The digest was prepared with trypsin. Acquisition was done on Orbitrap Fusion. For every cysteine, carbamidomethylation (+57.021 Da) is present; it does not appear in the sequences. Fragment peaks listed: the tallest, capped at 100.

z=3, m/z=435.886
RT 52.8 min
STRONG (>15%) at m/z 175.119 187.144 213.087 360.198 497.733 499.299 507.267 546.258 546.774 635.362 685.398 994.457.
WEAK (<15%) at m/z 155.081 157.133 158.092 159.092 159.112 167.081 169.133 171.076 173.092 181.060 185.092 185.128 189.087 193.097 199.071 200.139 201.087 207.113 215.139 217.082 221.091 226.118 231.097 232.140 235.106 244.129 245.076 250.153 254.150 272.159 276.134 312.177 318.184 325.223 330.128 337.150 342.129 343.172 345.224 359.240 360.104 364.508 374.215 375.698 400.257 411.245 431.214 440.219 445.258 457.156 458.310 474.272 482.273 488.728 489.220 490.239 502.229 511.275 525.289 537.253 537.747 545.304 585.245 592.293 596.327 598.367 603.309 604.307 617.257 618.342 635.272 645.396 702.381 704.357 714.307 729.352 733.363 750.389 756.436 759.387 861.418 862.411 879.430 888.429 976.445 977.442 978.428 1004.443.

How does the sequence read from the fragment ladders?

The precursor appears at m/z 435.886 with charge 3+; its neutral mass is 1304.636 Da.

The y ladder begins at 19.018 (water plus a proton) and is read from the C-terminus:
y1 175.119: +156.101 = R
y2 232.140: +57.021 = G
y3 360.198: +128.058 = Q
y4 507.267: +147.069 = F
y5 635.362: +128.095 = K
y6 750.389: +115.027 = D
y7 879.430: +129.041 = E
y8 994.457: +115.027 = D
Mass difference, last y ion to MH+: 311.19 = an open gap

The steps fix {311.19}DEDKFQGR, where a mass stands for residues that they leave open.

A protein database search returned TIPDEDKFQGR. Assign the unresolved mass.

The gap of 311.19 is TIP, calculated 311.185.
The whole peptide comes to 1304.636 Da, against 1304.636 measured.

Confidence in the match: firm
Identified fragments: y1 +R at 175.119 | y2 +G at 232.140 | y3 +Q at 360.198 | y4 +F at 507.267 | y5 +K at 635.362 | y5²⁺ at 318.184 | y6 +D at 750.389 | y6²⁺ at 375.698 | y7 +E at 879.430 | y7²⁺ at 440.219 | y8 +D at 994.457 | y8²⁺ at 497.733 | y9²⁺ +P at 546.258 | y9³⁺ at 364.508 | b2 +TI at 215.139 | y1-NH3 at 158.092 | y3-NH3 at 343.172 | y4-NH3 at 490.239 | y6-NH3 at 733.363 | y7-H2O at 861.418 | y7-NH3 at 862.411 | y7-H2O²⁺ at 431.214 | y8-H2O at 976.445 | y8-H2O²⁺ at 488.728 | y8-NH3²⁺ at 489.220 | y9-H2O²⁺ at 537.253 | y9-NH3²⁺ at 537.747 | a2 at 187.144 | PD-CO internal at 185.092 | PD internal at 213.087 | DE-CO internal at 217.082 | DK internal at 244.129 | DE internal at 245.076 | FQ internal at 276.134 | PDE internal at 342.129 | DED internal at 360.104 | PDED internal at 457.156 | y8-H2O M+1 at 977.442